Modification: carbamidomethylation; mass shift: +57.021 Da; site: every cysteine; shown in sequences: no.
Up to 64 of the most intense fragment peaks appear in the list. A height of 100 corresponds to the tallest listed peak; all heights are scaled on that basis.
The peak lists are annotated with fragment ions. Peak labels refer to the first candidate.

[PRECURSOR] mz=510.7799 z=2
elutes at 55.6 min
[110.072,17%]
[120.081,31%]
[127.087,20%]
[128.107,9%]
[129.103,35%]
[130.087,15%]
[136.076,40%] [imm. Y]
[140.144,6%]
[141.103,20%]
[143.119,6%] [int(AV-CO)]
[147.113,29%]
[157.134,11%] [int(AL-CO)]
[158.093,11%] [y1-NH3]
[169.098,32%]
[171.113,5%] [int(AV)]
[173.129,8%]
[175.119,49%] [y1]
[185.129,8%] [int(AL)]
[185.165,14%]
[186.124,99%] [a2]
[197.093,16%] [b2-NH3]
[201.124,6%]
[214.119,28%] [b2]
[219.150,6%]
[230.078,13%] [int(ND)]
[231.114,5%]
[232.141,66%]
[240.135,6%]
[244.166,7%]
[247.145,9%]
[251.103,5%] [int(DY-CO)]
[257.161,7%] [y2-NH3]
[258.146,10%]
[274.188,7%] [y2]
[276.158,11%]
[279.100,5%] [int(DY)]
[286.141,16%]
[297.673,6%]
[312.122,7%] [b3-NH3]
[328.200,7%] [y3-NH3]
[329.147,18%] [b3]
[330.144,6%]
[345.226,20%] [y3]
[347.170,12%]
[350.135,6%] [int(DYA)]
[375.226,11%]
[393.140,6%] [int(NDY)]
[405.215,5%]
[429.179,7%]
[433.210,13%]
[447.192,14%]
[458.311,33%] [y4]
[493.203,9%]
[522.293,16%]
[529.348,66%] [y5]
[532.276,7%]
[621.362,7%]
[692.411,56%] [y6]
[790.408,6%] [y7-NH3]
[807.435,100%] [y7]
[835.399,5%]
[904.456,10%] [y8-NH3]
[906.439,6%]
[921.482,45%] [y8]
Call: VNDYALAVR
Probability: 99%
Modifications: none | Molecular formula: C45H73N13O14 | Calculated monoisotopic mass: 1019.5400 Da | Precursor error: +5.1 ppm | Explained intensity: 58% | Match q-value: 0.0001 | Species: Bombyx mori | Measured neutral mass: 1019.545 Da | Order not shown by the fragments: none

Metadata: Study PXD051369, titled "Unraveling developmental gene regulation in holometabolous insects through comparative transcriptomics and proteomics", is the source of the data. The sample comes from Bombyx mori. The sample: material: whole animal; time: pupa, day 3 post-pupation; stage: pupa. Digestion was done with trypsin. Instrument used: Orbitrap Exploris 480. Fragmentation used: HCD.